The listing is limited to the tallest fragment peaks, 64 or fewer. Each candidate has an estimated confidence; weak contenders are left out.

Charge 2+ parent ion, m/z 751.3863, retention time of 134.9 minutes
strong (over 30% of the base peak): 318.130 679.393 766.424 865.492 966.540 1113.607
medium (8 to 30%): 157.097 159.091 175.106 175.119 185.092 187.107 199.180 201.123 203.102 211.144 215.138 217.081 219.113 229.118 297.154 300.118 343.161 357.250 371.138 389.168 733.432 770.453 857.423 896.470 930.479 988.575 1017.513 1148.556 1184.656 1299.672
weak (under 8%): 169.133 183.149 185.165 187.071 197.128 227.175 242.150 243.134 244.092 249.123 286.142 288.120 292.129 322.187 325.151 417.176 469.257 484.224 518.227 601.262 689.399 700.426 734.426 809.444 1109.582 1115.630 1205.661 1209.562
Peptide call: TTDAFTVSPIFFR [99%]
Modifications: none; Chemical formula: C71H104N16O20; Calculated mass: 1500.7613 Da; Precursor error: -2.2 ppm; Bond coverage: 10 of 12; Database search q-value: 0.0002; Source protein: Hydrogenase expression/formation protein (hypE, O67132); Protein positions: 50-62; Protein's organism: Aquifex aeolicus; Cleavage: one end was not made by the enzyme
Fragment matches: 175.106 a2 | 175.119 y1 | 183.149 int PI-CO | 185.092 b2-H2O | 187.071 int DA | 187.107 int VS | 201.123 int TV | 203.102 b2 | 211.144 int PI | 217.081 int TD | 219.113 int AF | 249.123 int FT | 288.120 int TDA | 300.118 b3-H2O | 318.130 b3 | 322.187 y2 | 389.168 b4 | 469.257 y3 | 518.227 b5-H2O | 679.393 y5 | 766.424 y6 | 865.492 y7 | 966.540 y8 | 1113.607 y9 | 1184.656 y10 | 1299.672 y11

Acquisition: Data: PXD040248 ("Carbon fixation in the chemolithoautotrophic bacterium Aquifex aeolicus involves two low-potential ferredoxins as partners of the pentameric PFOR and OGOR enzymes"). The sample was sourced from Aquifex aeolicus. Sample details: strain: VF5; material: cells; medium: SME mineral medium with thiosulfate under H2/CO2; time: late exponential phase; extract: total protein extract (5% SDS), S-Trap digestion. Cleaved with trypsin. How were the spectra acquired? On Q Exactive, using HCD.